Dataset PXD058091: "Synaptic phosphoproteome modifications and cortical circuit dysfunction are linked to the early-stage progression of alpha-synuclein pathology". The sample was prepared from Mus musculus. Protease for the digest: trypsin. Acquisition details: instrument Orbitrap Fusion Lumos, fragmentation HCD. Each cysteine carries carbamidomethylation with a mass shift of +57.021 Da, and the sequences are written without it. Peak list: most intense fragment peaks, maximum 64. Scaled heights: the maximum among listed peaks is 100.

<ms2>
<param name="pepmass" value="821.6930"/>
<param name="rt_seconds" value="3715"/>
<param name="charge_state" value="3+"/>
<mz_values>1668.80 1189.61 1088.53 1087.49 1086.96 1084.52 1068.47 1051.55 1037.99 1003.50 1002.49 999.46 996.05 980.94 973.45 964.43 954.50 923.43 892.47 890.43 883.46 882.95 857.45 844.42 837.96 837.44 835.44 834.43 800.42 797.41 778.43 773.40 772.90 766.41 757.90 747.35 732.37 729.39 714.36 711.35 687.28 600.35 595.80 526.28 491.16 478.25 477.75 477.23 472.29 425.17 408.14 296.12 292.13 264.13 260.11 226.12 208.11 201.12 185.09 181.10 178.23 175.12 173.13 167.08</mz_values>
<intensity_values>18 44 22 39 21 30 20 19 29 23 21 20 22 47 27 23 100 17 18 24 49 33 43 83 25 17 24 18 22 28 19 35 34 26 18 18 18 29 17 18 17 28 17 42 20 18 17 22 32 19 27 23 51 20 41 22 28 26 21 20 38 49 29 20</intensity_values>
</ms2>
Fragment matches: 175.12 y1 +R, 472.29 y4 +PSL, 600.35 y6 +GA, 729.39 y7 +E, 800.42 y8 +A, 857.45 y9 +G, 954.50 y10 +P, 477.75 y10^2, 1051.55 y11 +P, 526.28 y11^2, 260.11 b2 +VC, 1003.50 b11-H3PO4, 226.12 internal-PGA, 478.25 y10^2 iso1
Sequence: VCVGS[Phospho]PPGPGLGSS[Phospho]PPGAEGAPSLR
ID confidence: 50%
Next best: VCVGS[Phospho]PPGPGLGS[Phospho]SPPGAEGAPSLR, probability 25%; VCVGSPPGPGLGS[Phospho]S[Phospho]PPGAEGAPSLR, probability 15%
Positional isomers that this scan does not fully resolve.
Protein match: Serine/threonine-protein kinase ULK2 (Ulk2, Q9QY01)
Position in protein: 768-792